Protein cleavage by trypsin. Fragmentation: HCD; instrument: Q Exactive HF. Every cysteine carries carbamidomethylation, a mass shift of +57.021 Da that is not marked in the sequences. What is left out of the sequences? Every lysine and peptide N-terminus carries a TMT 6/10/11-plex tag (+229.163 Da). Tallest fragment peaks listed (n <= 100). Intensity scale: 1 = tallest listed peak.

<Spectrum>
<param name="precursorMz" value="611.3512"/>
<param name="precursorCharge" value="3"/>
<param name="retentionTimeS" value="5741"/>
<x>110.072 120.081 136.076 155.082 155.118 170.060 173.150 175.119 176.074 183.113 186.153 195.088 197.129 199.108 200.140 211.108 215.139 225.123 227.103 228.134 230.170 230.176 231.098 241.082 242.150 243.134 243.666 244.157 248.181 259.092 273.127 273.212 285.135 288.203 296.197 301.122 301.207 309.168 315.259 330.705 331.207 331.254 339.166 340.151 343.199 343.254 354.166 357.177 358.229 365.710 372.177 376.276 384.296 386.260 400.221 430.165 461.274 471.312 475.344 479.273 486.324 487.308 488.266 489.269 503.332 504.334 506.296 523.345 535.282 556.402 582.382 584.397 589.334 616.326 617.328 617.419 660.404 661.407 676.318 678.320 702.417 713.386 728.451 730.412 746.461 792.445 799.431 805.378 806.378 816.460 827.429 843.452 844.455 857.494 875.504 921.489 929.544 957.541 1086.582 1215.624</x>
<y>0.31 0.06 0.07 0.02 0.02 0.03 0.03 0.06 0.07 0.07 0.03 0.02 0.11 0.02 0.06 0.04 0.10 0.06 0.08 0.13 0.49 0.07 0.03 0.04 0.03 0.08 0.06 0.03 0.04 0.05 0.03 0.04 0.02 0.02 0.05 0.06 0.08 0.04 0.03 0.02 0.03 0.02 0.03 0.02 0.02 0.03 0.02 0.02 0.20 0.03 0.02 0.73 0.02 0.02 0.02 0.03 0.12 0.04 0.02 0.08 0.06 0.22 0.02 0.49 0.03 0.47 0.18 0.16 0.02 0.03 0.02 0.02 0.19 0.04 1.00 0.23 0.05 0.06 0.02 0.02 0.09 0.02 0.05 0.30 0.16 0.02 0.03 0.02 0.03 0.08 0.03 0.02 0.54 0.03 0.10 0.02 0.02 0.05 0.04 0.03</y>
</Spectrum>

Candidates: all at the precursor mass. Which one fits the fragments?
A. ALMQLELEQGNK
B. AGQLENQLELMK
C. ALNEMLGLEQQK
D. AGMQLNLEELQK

Option D.

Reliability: 99%
Peak identities: 376.28 (y1); 504.33 (y2); 617.42 (y3); 746.46 (y4); 875.50 (y5); 301.21 (b1); 358.23 (b2); 489.27 (b3); 617.33 (b4); 730.41 (b5); 844.46 (b6); 957.54 (b7); 1086.58 (b8); 1215.62 (b9); 486.32 (y2-H2O); 487.31 (y2-NH3); 244.16 (y2-NH3 2+); 728.45 (y4-H2O); 857.49 (y5-H2O); 713.39 (b5-NH3); 827.43 (b6-NH3); 273.21 (a1); 461.27 (a3); 589.33 (a4); 702.42 (a5); 816.46 (a6); 929.54 (a7); 200.14 (internal LN-CO); 215.14 (internal LE-CO); 225.12 (internal LE-H2O); 228.13 (internal LN); 231.10 (internal EE-CO); 241.08 (internal EE-H2O); 242.15 (internal QL); 243.13 (internal LE); 259.09 (internal EE); 339.17 (internal NLE-H2O); 354.17 (internal LEE-H2O); 357.18 (internal NLE); 372.18 (internal LEE); 230.17 (tag ion)